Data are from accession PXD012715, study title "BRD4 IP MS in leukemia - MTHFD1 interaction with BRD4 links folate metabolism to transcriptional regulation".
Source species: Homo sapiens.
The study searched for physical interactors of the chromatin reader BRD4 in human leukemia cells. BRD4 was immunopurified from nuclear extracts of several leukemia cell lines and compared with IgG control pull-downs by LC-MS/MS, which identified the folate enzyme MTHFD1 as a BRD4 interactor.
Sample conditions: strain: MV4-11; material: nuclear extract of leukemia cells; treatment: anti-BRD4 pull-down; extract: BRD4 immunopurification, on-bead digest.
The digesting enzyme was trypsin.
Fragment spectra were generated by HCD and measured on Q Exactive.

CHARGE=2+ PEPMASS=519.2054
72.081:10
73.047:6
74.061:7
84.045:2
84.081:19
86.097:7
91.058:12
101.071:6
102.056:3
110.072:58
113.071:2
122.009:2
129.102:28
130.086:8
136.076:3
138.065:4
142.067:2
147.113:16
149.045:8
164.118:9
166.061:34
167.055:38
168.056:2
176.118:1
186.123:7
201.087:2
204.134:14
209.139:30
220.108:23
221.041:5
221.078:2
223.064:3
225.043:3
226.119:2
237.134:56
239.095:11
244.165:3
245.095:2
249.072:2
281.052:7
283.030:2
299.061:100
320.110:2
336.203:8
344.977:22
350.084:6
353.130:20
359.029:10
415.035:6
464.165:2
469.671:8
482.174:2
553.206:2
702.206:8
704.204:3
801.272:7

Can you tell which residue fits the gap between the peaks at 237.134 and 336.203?
Gap of 99.069 observed, consistent with residue mass 99.068 for valine (V).

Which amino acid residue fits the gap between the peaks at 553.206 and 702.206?
The peaks are 149.000 apart, matching cysteine (C) with methylthio (MMTS) blocking with residue mass 148.997.

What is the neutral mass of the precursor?
Multiplying (m/z − 1.00728) by 2 gives a neutral mass of 1036.396 Da.

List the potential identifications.
VHVC[Methylthio]AEC[Methylthio]GK
Chance of being right: 99%

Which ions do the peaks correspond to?
ion	m/z
Imm-H	110.072
b2	237.134
a2	209.139
y1-18	129.102
y3	353.130
Imm-K-17	84.081
y1	147.113
y2	204.134
Imm-V	72.081
y6	702.206
y8(2+)	469.671
b3	336.203
y1-17	130.086
y2-18	186.123
y7	801.272
internal C[Methylthio]AE	350.084
Imm-E	102.056
Imm-E-18	84.045
internal VC[Methylthio]A	320.110
y4-18	464.165
y4	482.174
y5	553.206

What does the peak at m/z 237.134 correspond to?
The ion b2 gives the peak at m/z 237.134; it corresponds to the first 2 residues (VH), charge 1+.

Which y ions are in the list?
y1, y2, y3, y4, y5, y6, y7 and y8.

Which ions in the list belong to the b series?
b2 and b3.

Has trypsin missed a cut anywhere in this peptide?
No.